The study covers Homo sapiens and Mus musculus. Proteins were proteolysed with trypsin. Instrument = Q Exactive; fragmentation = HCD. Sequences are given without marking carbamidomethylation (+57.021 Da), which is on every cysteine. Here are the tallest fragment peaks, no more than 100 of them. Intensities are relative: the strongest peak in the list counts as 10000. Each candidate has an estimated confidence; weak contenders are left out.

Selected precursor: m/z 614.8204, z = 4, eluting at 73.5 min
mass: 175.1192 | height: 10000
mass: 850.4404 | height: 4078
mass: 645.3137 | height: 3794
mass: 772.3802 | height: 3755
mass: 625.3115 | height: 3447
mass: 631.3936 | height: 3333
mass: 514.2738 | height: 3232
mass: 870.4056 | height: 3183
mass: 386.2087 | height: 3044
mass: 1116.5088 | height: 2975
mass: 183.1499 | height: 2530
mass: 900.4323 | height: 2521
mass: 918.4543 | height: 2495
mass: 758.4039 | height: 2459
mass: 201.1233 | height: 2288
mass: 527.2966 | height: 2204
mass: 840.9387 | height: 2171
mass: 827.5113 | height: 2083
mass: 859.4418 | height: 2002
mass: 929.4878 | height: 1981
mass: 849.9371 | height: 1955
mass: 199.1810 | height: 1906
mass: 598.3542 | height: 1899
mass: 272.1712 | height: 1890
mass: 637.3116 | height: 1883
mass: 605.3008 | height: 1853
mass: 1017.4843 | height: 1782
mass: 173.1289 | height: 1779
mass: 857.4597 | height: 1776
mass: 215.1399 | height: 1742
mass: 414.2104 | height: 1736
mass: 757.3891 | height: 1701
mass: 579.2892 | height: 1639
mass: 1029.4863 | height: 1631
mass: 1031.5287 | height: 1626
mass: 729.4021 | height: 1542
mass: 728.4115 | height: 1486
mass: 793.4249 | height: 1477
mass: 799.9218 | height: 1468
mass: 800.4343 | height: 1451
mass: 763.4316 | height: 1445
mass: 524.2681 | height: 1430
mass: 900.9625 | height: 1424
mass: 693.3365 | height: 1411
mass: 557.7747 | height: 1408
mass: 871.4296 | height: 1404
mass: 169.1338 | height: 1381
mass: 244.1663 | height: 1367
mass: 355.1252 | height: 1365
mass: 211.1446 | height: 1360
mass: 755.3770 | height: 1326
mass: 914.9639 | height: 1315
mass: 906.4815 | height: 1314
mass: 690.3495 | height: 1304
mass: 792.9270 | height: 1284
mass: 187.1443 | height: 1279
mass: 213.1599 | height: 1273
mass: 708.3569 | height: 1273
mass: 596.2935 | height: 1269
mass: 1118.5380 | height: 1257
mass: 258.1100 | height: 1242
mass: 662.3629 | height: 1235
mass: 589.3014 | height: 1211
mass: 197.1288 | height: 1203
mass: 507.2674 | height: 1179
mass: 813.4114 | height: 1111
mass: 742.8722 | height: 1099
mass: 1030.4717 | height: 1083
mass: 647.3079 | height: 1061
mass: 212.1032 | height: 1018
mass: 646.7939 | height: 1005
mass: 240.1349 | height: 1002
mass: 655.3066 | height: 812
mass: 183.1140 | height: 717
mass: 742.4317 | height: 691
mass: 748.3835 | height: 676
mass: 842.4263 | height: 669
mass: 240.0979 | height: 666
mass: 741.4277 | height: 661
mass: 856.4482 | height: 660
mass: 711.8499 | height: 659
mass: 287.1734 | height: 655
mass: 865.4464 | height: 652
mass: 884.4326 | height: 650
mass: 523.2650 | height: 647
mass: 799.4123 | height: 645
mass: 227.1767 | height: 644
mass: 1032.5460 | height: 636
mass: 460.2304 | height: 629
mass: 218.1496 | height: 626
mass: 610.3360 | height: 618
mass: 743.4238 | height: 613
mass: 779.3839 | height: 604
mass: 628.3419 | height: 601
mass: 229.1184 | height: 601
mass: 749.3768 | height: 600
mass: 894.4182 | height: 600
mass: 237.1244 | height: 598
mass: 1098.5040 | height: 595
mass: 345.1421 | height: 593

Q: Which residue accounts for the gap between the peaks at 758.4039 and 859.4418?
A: A residue mass of 101.0477, that of threonine (T), matches the observed gap of 101.0379.

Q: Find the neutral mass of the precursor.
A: By the relation M = (m/z − 1.00728) × 4, M is 2455.252 Da.

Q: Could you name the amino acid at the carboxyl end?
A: Arginine, written R.

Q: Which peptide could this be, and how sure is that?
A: {"RAGELTEDEVERVITIMQNPR": "99%"}

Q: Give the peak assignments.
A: 175.1192 y1, 272.1712 y2, 386.2087 y3, 514.2738 y4, 645.3137 y5, 758.4039 y6, 859.4418 y7, 728.4115 y12++, 792.9270 y13++, 850.4404 y14++, 914.9639 y15++, 414.2104 b4, 527.2966 b5, 628.3419 b6, 757.3891 b7, 693.3365 b12++, 742.8722 b13++, 799.4123 b14++, 849.9371 b15++, 906.4815 b16++, 842.4263 y7-NH3, 610.3360 b6-H2O, 840.9387 b15-H2O++, 240.0979 int. AGE-H2O, 258.1100 int. AGE, 793.4249 y13++ isotope

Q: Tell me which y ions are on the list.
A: y1, y2, y3, y4, y5, y6, y7, y12, y13, y14 and y15.

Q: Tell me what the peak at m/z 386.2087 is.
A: m/z 386.2087 is labelled y3, which refers to the last 3 residues (NPR), charge 1+.

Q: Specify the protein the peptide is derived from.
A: Small ribosomal subunit protein uS13 (RPS18, P62269, Homo sapiens), residues 55 to 75; number of other genes with the same peptide: 2.